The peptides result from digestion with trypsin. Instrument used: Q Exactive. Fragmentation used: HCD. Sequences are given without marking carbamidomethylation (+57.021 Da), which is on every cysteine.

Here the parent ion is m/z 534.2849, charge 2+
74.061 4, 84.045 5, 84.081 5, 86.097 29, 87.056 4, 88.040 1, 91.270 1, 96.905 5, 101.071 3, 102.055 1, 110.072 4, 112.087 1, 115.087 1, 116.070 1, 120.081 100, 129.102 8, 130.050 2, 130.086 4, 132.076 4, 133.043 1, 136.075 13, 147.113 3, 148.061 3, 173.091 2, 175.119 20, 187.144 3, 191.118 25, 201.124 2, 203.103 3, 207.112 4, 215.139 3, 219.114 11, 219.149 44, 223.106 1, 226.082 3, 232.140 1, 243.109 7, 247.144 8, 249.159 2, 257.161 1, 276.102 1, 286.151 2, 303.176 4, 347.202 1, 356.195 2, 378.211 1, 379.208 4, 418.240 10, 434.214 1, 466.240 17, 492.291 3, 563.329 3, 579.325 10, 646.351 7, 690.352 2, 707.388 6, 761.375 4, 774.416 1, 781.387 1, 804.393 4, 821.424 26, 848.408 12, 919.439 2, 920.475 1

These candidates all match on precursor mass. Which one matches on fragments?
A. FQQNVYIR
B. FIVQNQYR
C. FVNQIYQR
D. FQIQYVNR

C
Ion types: b and y; matched: 1 for A, 2 for B, 7 for C and 1 for D.

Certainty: very strong, 99%
Annotation: 175.119 y1; 303.176 y2; 466.240 y3; 579.325 y4; 707.388 y5; 821.424 y6; 247.144 b2; 286.151 y2-NH3; 690.352 y5-NH3; 804.393 y6-NH3; 219.149 a2; 243.109 NQ internal; 356.195 NQI internal; 84.045 immonium Q-NH3; 86.097 immonium L/I; 87.056 immonium N; 101.071 immonium Q; 112.087 immonium R-NH3; 120.081 immonium F; 136.075 immonium Y